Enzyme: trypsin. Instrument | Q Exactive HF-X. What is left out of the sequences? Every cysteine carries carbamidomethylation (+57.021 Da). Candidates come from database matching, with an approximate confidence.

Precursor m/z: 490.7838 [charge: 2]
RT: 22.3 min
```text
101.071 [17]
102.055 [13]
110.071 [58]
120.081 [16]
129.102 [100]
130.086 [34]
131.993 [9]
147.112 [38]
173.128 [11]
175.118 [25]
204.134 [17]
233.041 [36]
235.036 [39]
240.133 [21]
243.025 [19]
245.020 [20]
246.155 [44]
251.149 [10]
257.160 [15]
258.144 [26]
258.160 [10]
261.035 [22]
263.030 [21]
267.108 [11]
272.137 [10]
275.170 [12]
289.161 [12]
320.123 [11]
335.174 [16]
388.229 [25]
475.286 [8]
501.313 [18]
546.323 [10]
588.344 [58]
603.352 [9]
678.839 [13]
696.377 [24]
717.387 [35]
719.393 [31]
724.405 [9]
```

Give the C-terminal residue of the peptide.
K, that is, lysine.

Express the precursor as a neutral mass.
Using (m/z − 1.00728) × 2, the mass is 979.553 Da.

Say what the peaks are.
imm(Q) at 101.07, y1-H2O at 129.10, y1-NH3 at 130.09, y1 at 147.11, y2 at 204.13, b2-NH3 at 240.13, b2 at 257.16, y3 at 335.17, y6 at 724.41

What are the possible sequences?
1. KQYLIMGK 99%

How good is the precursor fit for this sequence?
Theoretical m/z 490.7835; mass error +0.6 ppm.

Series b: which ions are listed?
b2.

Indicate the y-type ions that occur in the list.
y1, y2, y3 and y6.